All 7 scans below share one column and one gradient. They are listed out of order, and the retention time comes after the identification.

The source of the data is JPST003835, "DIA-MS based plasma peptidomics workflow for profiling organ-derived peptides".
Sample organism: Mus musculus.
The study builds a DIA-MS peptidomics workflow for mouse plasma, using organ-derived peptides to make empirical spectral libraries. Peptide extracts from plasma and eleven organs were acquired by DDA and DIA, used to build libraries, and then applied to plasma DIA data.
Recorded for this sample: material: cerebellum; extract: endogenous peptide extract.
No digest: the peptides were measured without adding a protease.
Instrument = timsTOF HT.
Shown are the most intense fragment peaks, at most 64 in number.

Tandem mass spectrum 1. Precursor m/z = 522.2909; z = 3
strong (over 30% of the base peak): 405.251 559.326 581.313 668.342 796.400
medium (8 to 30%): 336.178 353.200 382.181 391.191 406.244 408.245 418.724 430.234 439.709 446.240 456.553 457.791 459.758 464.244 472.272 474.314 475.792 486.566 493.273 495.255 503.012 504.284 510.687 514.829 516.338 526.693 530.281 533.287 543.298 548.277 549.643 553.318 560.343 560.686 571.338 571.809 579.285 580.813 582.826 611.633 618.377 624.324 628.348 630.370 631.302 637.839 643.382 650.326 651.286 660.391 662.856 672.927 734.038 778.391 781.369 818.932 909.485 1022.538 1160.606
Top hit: KYLPGPLQDMFKK (99%)
Peak annotations: 405.251 is b3, 446.240 is y7-H2O 2+, 495.255 is y8-NH3 2+, 553.318 is y4, 559.326 is b5, 571.809 is y10-H2O 2+, 580.813 is y10 2+, 581.313 is y10 2+ isotope, 628.348 is y11-H2O 2+, 650.326 is y5-H2O, 668.342 is y5, 778.391 is y6-H2O, 796.400 is y6, 909.485 is y7, 1160.606 is y10
tR = 29.1 min

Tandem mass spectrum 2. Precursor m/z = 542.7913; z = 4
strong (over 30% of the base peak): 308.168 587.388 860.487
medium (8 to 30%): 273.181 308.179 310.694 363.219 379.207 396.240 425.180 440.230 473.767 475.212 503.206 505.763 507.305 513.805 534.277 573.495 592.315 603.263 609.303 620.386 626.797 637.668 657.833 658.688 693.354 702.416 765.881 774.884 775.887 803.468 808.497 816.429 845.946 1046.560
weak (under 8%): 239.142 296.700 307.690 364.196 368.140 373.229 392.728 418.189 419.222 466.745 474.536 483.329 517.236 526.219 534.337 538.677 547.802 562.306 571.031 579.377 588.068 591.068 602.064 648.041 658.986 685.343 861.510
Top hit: GHLAKIYAMHWGTDSRLLV (99%)
Peak annotations: 308.168 is b3, 310.694 is b6 2+, 379.207 is b4, 483.329 is y4-NH3, 503.206 is internal-YAMH, 507.305 is b5, 526.219 is internal-AMHW, 587.388 is y5, 592.315 is y10 2+, 620.386 is b6, 657.833 is y11 2+, 658.688 is y17 3+, 693.354 is y12 2+, 702.416 is y6, 765.881 is y13-H2O 2+, 774.884 is y13 2+, 803.468 is y7, 860.487 is y8, 1046.560 is y9
tR = 31.4 min

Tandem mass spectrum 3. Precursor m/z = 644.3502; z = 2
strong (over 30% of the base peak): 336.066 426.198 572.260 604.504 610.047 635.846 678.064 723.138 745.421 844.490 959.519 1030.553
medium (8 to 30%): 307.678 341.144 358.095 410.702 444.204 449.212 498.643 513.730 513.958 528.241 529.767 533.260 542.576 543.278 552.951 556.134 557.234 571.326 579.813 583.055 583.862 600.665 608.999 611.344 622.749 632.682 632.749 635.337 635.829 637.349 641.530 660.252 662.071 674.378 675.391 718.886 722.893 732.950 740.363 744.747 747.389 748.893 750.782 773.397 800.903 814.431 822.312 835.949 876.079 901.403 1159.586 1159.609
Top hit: KEADVATVRLGE (99%)
Peak annotations: 426.198 is b4-H2O, 444.204 is b4, 543.278 is b5, 674.378 is y6, 745.421 is y7, 814.431 is b8, 844.490 is y8, 959.519 is y9, 1030.553 is y10, 1159.586 is y11
tR = 15.7 min

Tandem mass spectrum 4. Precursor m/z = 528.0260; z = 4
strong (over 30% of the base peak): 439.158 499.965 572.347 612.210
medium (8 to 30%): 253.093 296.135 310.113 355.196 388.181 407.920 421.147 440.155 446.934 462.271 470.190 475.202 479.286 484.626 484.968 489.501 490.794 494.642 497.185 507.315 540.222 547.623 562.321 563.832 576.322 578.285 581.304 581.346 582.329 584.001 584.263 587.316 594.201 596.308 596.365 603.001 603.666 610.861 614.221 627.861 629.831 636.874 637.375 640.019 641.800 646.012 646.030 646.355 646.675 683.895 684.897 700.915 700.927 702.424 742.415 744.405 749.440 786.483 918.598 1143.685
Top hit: [+42.0106]-MEGHDPKEPEQLRKLFI (99%)
Peak annotations: 310.113 is internal-GHD, 355.196 is internal-PKE, 439.158 is internal-EGHD, 497.185 is b4, 499.965 is y12 3+, 563.832 is y9-NH3 2+, 572.347 is y9 2+, 584.001 is y14 3+, 594.201 is b5-H2O, 603.001 is y15 3+, 612.210 is b5, 627.861 is y10-H2O 2+, 636.874 is y10 2+, 646.012 is y16 3+, 700.915 is y11 2+, 749.440 is y12 2+, 1143.685 is y9
tR = 32.2 min

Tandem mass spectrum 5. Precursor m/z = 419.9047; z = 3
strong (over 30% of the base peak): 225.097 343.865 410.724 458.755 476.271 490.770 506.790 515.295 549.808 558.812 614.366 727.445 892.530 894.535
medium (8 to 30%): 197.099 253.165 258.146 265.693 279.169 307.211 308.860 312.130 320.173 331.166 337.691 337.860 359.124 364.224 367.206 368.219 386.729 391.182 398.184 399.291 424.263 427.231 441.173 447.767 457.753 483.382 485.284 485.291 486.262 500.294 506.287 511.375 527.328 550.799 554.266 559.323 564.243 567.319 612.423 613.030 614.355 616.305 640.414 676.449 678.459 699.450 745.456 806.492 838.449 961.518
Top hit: [+42.0106]-VSHSELRKLF (99%)
Peak annotations: 279.169 is y2, 312.130 is internal-SHS, 343.865 is y8 3+, 441.173 is internal-SHSE, 506.287 is y8-H2O 2+, 511.375 is internal-LRKL, 515.295 is y8 2+, 527.328 is internal-ELRK, 549.808 is y9-H2O 2+, 558.812 is y9 2+, 564.243 is b5-H2O, 676.449 is y5, 892.530 is y7, 961.518 is b8-H2O
tR = 27.5 min

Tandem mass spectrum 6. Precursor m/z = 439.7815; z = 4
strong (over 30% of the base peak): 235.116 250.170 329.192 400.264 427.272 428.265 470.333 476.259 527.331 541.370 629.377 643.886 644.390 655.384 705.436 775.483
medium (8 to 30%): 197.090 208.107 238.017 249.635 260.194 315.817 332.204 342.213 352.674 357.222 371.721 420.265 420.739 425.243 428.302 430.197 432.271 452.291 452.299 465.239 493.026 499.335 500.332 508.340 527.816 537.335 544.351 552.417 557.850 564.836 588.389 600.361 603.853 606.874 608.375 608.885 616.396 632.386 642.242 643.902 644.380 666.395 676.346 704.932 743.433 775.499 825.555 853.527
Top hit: ATRVVQVVKPHAPLIK (99%)
Peak annotations: 260.194 is y2, 329.192 is b3, 357.222 is internal-TRV, 400.264 is a4, 427.272 is b8 2+, 428.265 is b4, 452.291 is y8 2+, 470.333 is y4, 499.335 is a5, 527.331 is b5, 537.335 is b15 3+, 541.370 is y5, 606.874 is y11-NH3 2+, 608.375 is b11 2+, 629.377 is internal-PHAPLI, 643.886 is b12 2+, 644.390 is b12 2+ isotope, 655.384 is b6, 775.483 is y7, 853.527 is b8
tR = 17.4 min

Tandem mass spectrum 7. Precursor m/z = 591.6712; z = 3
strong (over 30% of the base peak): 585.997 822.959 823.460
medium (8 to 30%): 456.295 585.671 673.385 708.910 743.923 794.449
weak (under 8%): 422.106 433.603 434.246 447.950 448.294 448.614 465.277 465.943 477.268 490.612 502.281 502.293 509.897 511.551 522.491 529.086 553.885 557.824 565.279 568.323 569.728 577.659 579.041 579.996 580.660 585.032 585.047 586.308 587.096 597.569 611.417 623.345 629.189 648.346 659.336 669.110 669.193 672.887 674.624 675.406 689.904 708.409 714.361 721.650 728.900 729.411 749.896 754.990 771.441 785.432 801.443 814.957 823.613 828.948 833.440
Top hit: KGTAAVLEYLRDRIPA (99%)
Peak annotations: 456.295 is y4, 502.293 is y8 2+, 585.671 is prec-H2O 3+, 585.997 is prec-NH3 3+, 623.345 is y10 2+, 672.887 is y11 2+, 708.409 is y12 2+, 708.910 is y12 2+ isotope, 728.900 is b13-NH3 2+, 743.923 is y13 2+, 794.449 is y14 2+, 822.959 is y15 2+, 823.460 is y15 2+ isotope
tR = 34.0 min